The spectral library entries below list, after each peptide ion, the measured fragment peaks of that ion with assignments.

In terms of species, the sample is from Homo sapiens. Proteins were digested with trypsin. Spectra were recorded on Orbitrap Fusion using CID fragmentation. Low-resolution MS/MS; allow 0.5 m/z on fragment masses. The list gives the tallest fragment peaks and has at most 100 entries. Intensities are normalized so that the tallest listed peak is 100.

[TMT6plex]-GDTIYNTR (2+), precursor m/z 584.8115
1015.48(11)
1014.52(39)
1013.54(46)
1012.55(53)
1011.54(57)
1010.51(32)
995.48(14)
994.50(16) <b7>
993.51(7)
951.52(5)
950.56(8)
940.46(13)
939.44(12)
894.51(25) <b6 isotope>
893.48(39) <b6>
882.48(7) <y7>
865.60(8)
799.47(6)
796.47(9)
780.47(26) <b5 isotope>
779.44(53) <b5>
769.57(5)
768.44(48) <y6 isotope>
767.47(86) <y6>
751.49(6) <a5>
749.68(8)
747.12(13)
740.18(6)
728.24(6)
727.51(6)
723.45(7)
710.42(10)
698.56(6)
697.42(17)
666.35(9) <y5>
631.31(7)
629.37(5)
617.41(20) <b4 isotope>
616.42(52) <b4>
588.43(9) <a4>
578.48(6)
577.56(10)
576.43(75)
575.62(63) <p-H2O 2+>
573.63(12)
572.46(19)
570.48(5)
569.53(49)
568.51(21)
567.42(52)
566.46(27)
564.99(7)
564.27(10)
563.46(47)
562.80(41)
562.17(11)
561.26(7)
560.33(14)
559.30(12)
558.26(13)
557.04(7)
555.94(6)
555.12(12)
554.15(36)
553.15(51)
552.21(72)
548.12(8)
546.14(13)
545.11(9)
539.27(7)
537.27(6)
536.21(10)
533.93(7)
532.19(9)
531.06(12)
519.26(8)
518.24(7)
517.22(5)
504.40(11)
503.36(21) <b3>
502.41(6)
498.16(11)
494.16(6)
475.56(5)
473.38(17)
460.37(9)
447.53(11)
433.56(6)
403.21(18) <b2 isotope>
402.29(100) <b2>
390.18(7) <y3>
376.31(14)
373.25(11) <y3-NH3>
356.14(7)
330.23(9)
287.26(6) <b1>
278.16(5)
259.19(10) <a1 or y2-NH3>
230.16(18)
175.10(7) <y1>
Reliability: almost certain

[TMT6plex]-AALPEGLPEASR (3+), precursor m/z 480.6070
883.54(5)
882.60(6) <b7 isotope>
881.59(30) <b7>
880.73(2)
863.52(1)
848.43(1)
787.51(3)
786.45(3)
770.39(3)
769.48(9) <b6 isotope>
768.48(38) <b6>
767.55(1)
730.35(1) <y7 isotope>
729.43(6) <y7>
711.51(2) <b5>
673.67(1)
672.34(2)
633.48(1)
589.34(1)
586.21(1)
580.02(1)
563.98(1)
561.30(5)
560.30(21) <y5 isotope>
559.34(100) <y5>
541.38(1)
539.56(2)
534.21(2)
532.21(2)
528.02(1)
515.25(1)
489.55(2)
485.39(5) <b3>
474.43(4)
473.56(1)
472.79(3)
472.01(12)
469.08(4)
467.95(1)
465.30(2)
464.55(1)
463.28(10)
462.28(12) <y4>
460.11(2)
457.46(1)
451.34(3)
448.18(1)
447.21(3)
445.19(1)
444.21(1)
442.33(8)
441.36(74) <b7 2+>
440.76(8)
438.38(2)
432.28(3) <b7-H2O 2+>
428.95(1)
428.00(2)
427.09(9)
421.22(1)
418.21(2)
397.21(1)
392.17(4)
391.24(31)
390.30(4)
385.57(2)
384.84(17) <b6 2+>
380.90(1)
379.33(1)
376.29(5)
375.26(1)
372.19(2)
367.09(1)
364.18(1)
363.29(7)
356.25(4)
347.39(1)
337.23(1)
336.48(3)
333.25(4) <y3>
322.22(1)
321.31(1)
291.50(3)
288.33(1)
284.07(1)
281.14(2)
280.18(64) <y5 2+>
261.23(2)
245.17(1)
227.12(3)
199.06(2)
Reliability: almost certain

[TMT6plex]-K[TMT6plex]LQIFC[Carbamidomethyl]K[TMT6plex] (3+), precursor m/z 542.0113
1038.65(2) <y6 isotope>
1037.71(4) <y6>
927.70(3)
926.54(4)
925.51(3)
924.64(4)
797.49(6)
796.49(8) <y4>
750.31(2)
740.83(5)
736.46(9)
735.68(41)
734.69(74)
733.76(100)
726.82(3)
725.86(5)
725.17(5)
712.04(3)
706.57(3)
700.87(3)
699.05(6)
698.06(14)
685.45(7)
684.41(10) <y3 isotope>
683.42(27) <y3>
671.06(4)
670.26(3)
668.22(3)
664.83(2)
647.50(4)
641.10(8)
638.41(3)
637.10(3)
635.01(3)
634.08(12)
632.64(4)
625.53(4)
624.48(4)
623.20(3)
621.41(3)
617.77(5)
612.17(4)
611.09(5)
607.88(2)
604.77(5)
591.53(3)
588.60(3)
587.62(5) <b1>
579.39(3)
575.54(4)
574.16(4)
566.34(3)
559.96(5)
555.86(3)
537.28(6)
536.47(18)
535.83(3)
534.82(4)
533.24(15)
532.17(4)
531.30(9)
530.15(5)
529.36(5)
528.56(25)
527.48(11)
526.33(10)
524.96(3)
524.03(3)
522.84(5)
521.85(5)
521.01(4)
520.10(5)
517.76(3)
516.65(3)
514.17(3)
511.68(4)
510.52(4)
509.66(5)
507.25(2)
506.17(4)
503.12(4)
489.65(3)
476.93(2)
473.83(3)
472.58(5)
471.52(24) <b4 2+>
458.46(4)
457.51(14)
437.97(2)
415.95(7)
414.95(56) <b3 2+>
400.90(12)
377.27(3) <y1 isotope>
376.33(11) <y1>
359.55(3)
350.94(5)
336.87(6)
294.41(5)
280.35(4)
230.22(14)
Reliability: almost certain

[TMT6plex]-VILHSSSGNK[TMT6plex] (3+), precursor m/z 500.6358
809.52(8) <y6 isotope>
808.46(18) <y6>
790.39(2)
772.43(3)
722.48(6) <y5 isotope>
721.52(18) <y5>
693.54(5) <b4 isotope>
692.50(14) <b4>
673.32(6)
672.35(3)
671.42(4)
664.47(4)
663.52(3)
636.54(2)
635.48(7) <y4 isotope>
634.38(17) <y4>
633.20(2)
627.49(2)
621.09(2)
617.41(2)
616.40(2)
614.49(2)
613.51(5)
612.68(2)
603.58(2)
584.40(2)
583.61(4)
582.62(2)
572.10(2)
564.09(6)
563.05(10) <b9 2+>
560.44(3)
559.24(2)
556.37(10) <b3 isotope>
555.50(24) <b3>
554.72(2)
554.09(4)
549.35(3)
548.39(8) <y3 isotope>
547.38(19) <y3>
495.45(23)
494.77(100) <p-H2O 3+>
493.96(7)
492.41(12)
491.36(10)
490.37(13) <y2>
489.46(28)
488.72(74)
485.65(7)
484.74(16)
483.25(12)
482.47(11)
480.68(2)
479.40(7)
478.36(5)
477.49(8) <b7 2+>
476.60(2)
474.21(3)
473.36(9) <y7 2+ or y2-NH3>
470.37(3)
469.35(5)
468.46(17) <b7-H2O 2+>
465.51(13)
462.39(2)
459.39(11)
457.53(2)
456.31(3)
454.62(4)
447.08(2)
442.40(4) <b2>
435.55(2)
434.40(5)
433.67(7)
428.82(2)
425.97(6)
424.97(23) <b6-H2O 2+>
419.50(3)
416.11(5)
415.09(3)
410.95(2)
409.83(3)
404.84(4)
402.81(2)
395.96(2)
391.29(4)
390.40(36) <b5 2+>
386.87(4)
381.36(6)
378.49(3)
377.41(2) <y1 isotope>
376.33(15) <y1>
367.35(5)
355.56(3)
347.74(2)
346.93(36) <b4 2+>
332.76(2)
324.83(3)
308.91(6)
301.23(2)
230.18(7)
Reliability: almost certain